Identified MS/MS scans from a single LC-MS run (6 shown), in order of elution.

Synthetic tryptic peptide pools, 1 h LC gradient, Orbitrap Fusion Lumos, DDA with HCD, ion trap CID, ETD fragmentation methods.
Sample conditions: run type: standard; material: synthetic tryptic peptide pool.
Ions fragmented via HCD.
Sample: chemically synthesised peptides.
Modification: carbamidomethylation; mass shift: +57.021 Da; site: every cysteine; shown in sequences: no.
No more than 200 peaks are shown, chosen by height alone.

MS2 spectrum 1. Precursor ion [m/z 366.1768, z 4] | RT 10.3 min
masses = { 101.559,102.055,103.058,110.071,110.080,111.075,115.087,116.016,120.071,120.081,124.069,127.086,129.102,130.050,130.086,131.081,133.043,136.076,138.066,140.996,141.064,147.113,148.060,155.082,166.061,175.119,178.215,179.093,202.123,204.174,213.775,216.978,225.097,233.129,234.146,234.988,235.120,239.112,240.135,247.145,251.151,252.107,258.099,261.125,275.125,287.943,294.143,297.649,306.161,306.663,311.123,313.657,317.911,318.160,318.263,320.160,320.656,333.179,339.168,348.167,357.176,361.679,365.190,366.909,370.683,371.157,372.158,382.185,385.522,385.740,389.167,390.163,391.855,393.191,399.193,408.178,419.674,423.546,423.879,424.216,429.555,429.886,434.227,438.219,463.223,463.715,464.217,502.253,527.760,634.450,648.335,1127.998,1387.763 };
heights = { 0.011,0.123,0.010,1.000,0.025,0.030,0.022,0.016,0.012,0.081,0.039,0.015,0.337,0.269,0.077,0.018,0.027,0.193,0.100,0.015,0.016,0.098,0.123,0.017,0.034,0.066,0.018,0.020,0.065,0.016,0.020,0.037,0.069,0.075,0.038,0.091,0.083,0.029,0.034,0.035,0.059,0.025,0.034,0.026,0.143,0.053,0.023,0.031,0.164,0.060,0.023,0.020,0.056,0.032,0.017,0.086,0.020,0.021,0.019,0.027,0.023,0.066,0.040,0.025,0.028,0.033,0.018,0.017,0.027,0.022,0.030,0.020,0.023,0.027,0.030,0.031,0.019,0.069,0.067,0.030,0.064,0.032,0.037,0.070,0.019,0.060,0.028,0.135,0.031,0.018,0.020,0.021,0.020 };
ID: HHNIHTGEKPYE
Posterior probability: 0.99
Other contenders: none close
Labelled peaks:
ion	m/z
E immonium	102.055
E immonium isotope	103.058
H immonium	110.071
H immonium isotope	111.075
y1-H2O	130.050
Y immonium	136.076
b2^2+	138.066
y1	148.060
b5^3+	213.775
int(PY-CO)	233.129
int(HT)	239.112
int(IH)	251.151
int(HN)	252.107
int(PY)	261.125
b2	275.125
y10^4+	297.649
y2	311.123
b5^2+	320.160
b5^2+ isotope	320.656
int(HNI)	365.190
b6^2+	370.683
b3-H2O	371.157
b3	389.167
y3-H2O	390.163
b7^2+	399.193
y3	408.178
b8^2+	463.715
b8^2+ isotope	464.217
b4	502.253
b9^2+	527.760

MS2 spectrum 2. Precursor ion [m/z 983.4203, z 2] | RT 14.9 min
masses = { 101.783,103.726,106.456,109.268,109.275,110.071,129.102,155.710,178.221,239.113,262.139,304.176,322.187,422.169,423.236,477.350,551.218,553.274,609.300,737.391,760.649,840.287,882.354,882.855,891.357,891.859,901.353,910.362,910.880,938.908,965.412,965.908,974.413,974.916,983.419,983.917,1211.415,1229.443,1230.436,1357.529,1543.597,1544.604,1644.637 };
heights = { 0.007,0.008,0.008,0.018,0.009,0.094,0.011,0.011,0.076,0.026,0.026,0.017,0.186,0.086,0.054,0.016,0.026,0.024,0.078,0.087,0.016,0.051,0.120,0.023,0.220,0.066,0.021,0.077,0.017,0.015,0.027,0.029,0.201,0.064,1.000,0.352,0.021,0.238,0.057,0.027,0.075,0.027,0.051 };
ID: ALHTADKPYECEECDK
Posterior probability: 0.85
Other contenders: none close
Labelled peaks:
ion	m/z
H immonium	110.071
y1-H2O	129.102
int(HT)	239.113
y2	262.139
b3-H2O	304.176
b3	322.187
y3	422.169
b4	423.236
y4	551.218
b6	609.300
b7	737.391
y6	840.287
y14-H2O^2+	882.354
y14-H2O^2+ isotope	882.855
y14^2+	891.357
y14^2+ isotope	891.859
b15-H2O^2+	901.353
b15^2+	910.362
y15-H2O^2+	938.908
prec-H2O^2+	974.413
prec-H2O^2+ isotope	974.916
prec^2+	983.419
prec^2+ isotope	983.917
y9-H2O	1211.415
y9	1229.443
y9 isotope	1230.436
y10	1357.529
y12	1543.597
y12 isotope	1544.604
y13	1644.637

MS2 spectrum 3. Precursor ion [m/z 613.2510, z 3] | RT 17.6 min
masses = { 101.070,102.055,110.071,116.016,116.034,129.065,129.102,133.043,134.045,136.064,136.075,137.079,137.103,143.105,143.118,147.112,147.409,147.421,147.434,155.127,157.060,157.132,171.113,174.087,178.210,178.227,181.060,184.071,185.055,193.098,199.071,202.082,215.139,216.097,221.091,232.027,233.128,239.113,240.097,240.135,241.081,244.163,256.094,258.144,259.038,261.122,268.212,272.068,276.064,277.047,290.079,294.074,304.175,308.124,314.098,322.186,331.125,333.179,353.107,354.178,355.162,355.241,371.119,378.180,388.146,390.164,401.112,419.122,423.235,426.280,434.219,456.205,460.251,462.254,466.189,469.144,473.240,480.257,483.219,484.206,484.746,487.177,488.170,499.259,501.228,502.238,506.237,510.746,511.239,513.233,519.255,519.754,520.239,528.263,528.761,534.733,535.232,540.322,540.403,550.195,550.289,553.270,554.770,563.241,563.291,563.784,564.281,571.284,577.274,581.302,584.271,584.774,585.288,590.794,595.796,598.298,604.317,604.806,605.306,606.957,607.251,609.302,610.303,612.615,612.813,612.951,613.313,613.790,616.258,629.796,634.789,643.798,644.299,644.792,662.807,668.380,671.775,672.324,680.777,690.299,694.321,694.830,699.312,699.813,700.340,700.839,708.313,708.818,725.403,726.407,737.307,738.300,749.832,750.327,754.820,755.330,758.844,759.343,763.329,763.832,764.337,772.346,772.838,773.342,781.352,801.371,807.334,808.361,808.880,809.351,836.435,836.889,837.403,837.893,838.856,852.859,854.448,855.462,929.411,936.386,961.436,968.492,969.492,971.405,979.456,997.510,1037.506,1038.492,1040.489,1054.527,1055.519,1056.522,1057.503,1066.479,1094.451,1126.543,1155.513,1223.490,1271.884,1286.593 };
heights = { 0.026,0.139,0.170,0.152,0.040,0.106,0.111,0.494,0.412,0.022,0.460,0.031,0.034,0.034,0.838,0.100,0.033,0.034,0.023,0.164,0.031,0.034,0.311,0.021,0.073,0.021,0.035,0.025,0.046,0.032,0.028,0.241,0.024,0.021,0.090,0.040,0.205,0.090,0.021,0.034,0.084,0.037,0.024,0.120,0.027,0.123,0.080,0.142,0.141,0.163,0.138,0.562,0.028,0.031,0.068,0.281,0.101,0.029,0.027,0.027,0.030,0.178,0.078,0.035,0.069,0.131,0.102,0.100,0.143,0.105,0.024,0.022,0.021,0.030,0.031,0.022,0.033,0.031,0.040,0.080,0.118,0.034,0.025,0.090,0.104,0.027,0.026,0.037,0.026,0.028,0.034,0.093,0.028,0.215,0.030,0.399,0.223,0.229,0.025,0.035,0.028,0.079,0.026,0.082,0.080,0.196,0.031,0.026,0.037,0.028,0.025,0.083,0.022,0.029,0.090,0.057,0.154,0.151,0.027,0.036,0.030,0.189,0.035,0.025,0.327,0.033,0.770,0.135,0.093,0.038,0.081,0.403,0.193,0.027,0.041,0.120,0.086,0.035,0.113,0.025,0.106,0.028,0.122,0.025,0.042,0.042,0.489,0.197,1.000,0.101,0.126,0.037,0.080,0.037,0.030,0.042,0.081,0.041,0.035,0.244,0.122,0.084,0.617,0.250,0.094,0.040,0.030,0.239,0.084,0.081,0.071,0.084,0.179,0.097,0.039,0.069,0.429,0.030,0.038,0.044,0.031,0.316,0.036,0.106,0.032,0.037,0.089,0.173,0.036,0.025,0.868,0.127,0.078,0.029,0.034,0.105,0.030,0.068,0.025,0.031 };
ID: ALHTADKPYECEECD
Posterior probability: 0.85
Other contenders: none close
Labelled peaks:
ion	m/z
E immonium	102.055
H immonium	110.071
y1-H2O	116.034
C(cam) immonium	133.043
Y immonium	136.075
Y immonium isotope	137.079
a2	157.132
y2-H2O	276.064
y2	294.074
b3-H2O	304.175
b3	322.186
int(PYE)	390.164
int(ECE-H2O)	401.112
int(ECE)	419.122
b4	423.235
b9^2+	499.259
int(PYEC)	550.195
b10-H2O^2+	554.770
b10^2+	563.784
b10^2+ isotope	564.281
a6	581.302
prec-H2O^3+	607.251
b6	609.302
b6 isotope	610.303
b11-H2O^2+	634.789
b11^2+	643.798
b11^2+ isotope	644.299
b11^2+ 2nd isotope	644.792
b12-H2O^2+	699.312
b12-H2O^2+ isotope	699.813
b12^2+	708.313
b12^2+ isotope	708.818
b13-H2O^2+	763.832
b13-H2O^2+ isotope	764.337
b13^2+	772.838
b13^2+ isotope	773.342
b14^2+	852.859
b9	997.510
b10	1126.543
b11	1286.593

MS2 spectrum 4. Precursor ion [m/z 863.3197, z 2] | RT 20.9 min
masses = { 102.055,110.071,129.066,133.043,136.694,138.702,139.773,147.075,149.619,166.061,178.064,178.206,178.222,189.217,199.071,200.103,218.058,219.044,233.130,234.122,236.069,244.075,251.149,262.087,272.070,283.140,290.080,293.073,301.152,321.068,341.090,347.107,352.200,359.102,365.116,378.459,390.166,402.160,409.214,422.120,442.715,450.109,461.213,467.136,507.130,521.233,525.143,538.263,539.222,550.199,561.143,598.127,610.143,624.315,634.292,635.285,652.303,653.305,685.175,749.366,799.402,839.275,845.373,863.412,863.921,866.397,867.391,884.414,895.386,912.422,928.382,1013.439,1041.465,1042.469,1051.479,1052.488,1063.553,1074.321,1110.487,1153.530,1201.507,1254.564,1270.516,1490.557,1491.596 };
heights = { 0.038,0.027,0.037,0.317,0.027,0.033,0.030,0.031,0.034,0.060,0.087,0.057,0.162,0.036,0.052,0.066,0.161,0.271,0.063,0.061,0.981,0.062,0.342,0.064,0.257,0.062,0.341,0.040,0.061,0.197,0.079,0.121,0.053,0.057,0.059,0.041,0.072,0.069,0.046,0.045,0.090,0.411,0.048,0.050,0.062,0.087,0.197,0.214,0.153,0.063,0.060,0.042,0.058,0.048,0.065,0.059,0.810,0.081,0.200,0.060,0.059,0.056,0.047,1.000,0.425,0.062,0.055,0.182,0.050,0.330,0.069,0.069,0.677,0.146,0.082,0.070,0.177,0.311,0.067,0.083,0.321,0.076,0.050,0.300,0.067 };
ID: IHTGENPYECCECG
Posterior probability: 0.99
Other contenders: none close
Labelled peaks:
ion	m/z
E immonium	102.055
H immonium	110.071
C(cam) immonium	133.043
y2-H2O	218.058
y2	236.069
b2	251.149
int(EC-CO)	262.087
int(EC-H2O)	272.070
int(EC)	290.080
int(CC-CO)	293.073
int(CC)	321.068
y3-H2O	347.107
b3	352.200
y3	365.116
int(PYE)	390.166
int(TGEN)	402.160
b4	409.214
int(ECC)	450.109
y4-H2O	507.130
b9^2+	521.233
y4	525.143
b5	538.263
int(PYEC)	550.199
int(CCEC)	610.143
a6	624.315
b6-H2O	634.292
b6-NH3	635.285
b6	652.303
b6 isotope	653.305
y5	685.175
b7	749.366
int(PYECCE)	839.275
b8-NH3	895.386
b8	912.422
b9	1041.465
b9 isotope	1042.469
y8	1074.321
b10	1201.507
b12	1490.557

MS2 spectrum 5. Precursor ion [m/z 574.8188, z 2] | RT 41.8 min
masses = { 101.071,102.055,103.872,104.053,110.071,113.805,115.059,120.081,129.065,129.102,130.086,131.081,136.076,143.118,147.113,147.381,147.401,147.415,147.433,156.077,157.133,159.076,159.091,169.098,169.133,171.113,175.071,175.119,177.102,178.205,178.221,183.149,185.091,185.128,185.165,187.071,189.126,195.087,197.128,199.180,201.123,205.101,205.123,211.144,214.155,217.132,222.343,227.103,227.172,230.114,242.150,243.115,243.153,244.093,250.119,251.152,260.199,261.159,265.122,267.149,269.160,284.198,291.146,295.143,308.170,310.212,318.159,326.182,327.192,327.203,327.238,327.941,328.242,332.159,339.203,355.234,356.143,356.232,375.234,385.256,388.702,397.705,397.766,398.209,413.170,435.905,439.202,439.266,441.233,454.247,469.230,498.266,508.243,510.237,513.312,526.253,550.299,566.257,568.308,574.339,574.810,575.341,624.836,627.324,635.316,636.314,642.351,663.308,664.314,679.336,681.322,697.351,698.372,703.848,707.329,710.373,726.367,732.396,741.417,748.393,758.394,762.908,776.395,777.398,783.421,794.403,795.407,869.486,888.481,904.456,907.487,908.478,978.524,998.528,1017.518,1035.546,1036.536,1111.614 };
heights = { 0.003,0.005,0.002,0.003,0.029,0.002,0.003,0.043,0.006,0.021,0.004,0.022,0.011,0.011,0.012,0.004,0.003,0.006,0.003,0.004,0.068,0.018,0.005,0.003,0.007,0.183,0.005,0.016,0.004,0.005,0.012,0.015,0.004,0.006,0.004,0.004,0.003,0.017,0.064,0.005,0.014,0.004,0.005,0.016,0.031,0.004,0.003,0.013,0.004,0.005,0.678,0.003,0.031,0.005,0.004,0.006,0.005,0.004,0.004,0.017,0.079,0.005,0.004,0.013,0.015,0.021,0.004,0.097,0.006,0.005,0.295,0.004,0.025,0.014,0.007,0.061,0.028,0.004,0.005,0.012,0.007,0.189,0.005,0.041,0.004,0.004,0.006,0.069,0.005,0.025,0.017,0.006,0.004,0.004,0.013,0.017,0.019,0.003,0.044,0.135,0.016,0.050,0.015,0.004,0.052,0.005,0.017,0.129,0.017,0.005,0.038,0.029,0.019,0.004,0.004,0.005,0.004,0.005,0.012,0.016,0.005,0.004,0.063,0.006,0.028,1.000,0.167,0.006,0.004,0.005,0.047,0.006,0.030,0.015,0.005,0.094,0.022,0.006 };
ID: IGAIPEEIGHL
Posterior probability: 0.99
Other contenders: none close
Labelled peaks:
ion	m/z
int(GA-CO)	101.071
E immonium	102.055
H immonium	110.071
int(GA)	129.065
a2	143.118
int(AI-CO)	157.133
b2	171.113
int(IP-CO)	183.149
int(AI)	185.128
int(GH)	195.087
int(IP)	211.144
a3	214.155
int(PE)	227.103
b3	242.150
b3 isotope	243.153
y2-H2O	251.152
y2	269.160
y3-H2O	308.170
y3	326.182
a4	327.238
a4 isotope	328.242
int(GAIP)	339.203
b4	355.234
int(PEE)	356.143
b4 isotope	356.232
y7-H2O^2+	388.702
y7^2+	397.705
y7^2+ isotope	398.209
y4	439.266
y8^2+	454.247
int(IPEE)	469.230
int(PEEIG)	526.253
y5-H2O	550.299
y5	568.308
prec^2+	574.810
int(PEEIGH)	663.308
int(PEEIGH) isotope	664.314
y6-H2O	679.336
y6	697.351
b7	710.373
y7-H2O	776.395
y7-H2O isotope	777.398
y7	794.403
y7 isotope	795.407
y8	907.487
y8 isotope	908.478
y9	978.524
y10	1035.546
y10 isotope	1036.536

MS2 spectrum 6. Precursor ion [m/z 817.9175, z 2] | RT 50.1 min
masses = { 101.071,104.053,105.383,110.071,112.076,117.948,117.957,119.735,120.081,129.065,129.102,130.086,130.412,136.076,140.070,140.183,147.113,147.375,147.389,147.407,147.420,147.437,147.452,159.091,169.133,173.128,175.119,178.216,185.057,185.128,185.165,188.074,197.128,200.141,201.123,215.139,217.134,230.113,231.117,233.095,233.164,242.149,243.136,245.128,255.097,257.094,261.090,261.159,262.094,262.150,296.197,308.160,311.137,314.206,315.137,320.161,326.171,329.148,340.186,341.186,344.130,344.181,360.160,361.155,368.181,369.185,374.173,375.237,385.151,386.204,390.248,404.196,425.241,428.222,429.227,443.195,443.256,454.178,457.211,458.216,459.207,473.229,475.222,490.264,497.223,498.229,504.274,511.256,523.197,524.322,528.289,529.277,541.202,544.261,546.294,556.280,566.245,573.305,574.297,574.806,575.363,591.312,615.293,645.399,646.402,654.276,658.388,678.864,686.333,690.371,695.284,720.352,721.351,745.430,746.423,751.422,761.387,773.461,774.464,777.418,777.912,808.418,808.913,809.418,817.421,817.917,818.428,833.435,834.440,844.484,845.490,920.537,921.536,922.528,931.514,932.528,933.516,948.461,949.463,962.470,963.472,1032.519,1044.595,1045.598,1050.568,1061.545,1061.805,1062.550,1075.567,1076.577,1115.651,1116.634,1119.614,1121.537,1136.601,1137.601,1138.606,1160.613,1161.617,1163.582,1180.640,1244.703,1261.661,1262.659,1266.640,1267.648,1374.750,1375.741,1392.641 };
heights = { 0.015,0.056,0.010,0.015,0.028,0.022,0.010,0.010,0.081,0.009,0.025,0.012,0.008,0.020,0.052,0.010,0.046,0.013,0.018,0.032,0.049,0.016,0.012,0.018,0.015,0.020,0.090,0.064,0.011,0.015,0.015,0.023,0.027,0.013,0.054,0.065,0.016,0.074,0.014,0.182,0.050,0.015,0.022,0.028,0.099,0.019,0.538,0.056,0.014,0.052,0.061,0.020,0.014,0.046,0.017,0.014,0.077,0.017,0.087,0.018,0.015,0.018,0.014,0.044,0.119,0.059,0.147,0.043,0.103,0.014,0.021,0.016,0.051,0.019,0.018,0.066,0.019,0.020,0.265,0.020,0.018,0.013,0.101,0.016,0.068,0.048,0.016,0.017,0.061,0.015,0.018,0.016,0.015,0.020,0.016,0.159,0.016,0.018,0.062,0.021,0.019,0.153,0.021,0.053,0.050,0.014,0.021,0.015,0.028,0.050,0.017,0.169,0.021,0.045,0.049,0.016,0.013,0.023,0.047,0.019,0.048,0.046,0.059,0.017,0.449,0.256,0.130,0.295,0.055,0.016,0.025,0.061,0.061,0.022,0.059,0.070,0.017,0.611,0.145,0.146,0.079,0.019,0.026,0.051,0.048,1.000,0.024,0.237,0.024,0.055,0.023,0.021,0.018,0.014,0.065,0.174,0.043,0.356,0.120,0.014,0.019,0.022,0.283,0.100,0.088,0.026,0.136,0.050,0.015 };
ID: MELTVIDLESEISR
Posterior probability: 0.99
Other contenders: none close
Labelled peaks:
ion	m/z
M immonium	104.053
int(TV-CO)	173.128
y1	175.119
int(LT-H2O)	197.128
int(TV)	201.123
int(LT)	215.139
a2	233.095
int(EL)	243.136
y2-NH3	245.128
b2	261.090
b2 isotope	262.094
y2	262.150
int(LTV-H2O)	296.197
int(LTV)	314.206
int(ELT-H2O)	326.171
int(ELT)	344.181
b3	374.173
y3	375.237
int(TVID)	429.227
int(ELTV)	443.256
b4-H2O	457.211
b4-H2O isotope	458.216
int(LESE)	459.207
b4	475.222
y4	504.274
b5-H2O	556.280
y5	591.312
y6	720.352
y6 isotope	721.351
prec-H2O^2+	808.913
prec-H2O^2+ isotope	809.418
prec^2+	817.917
prec^2+ isotope	818.428
y7	833.435
y7 isotope	834.440
y8	948.461
y8 isotope	949.463
y9	1061.545
y9 isotope	1062.550
y10	1160.613
y10 isotope	1161.617
y11	1261.661
y11 isotope	1262.659
y12	1374.750
y12 isotope	1375.741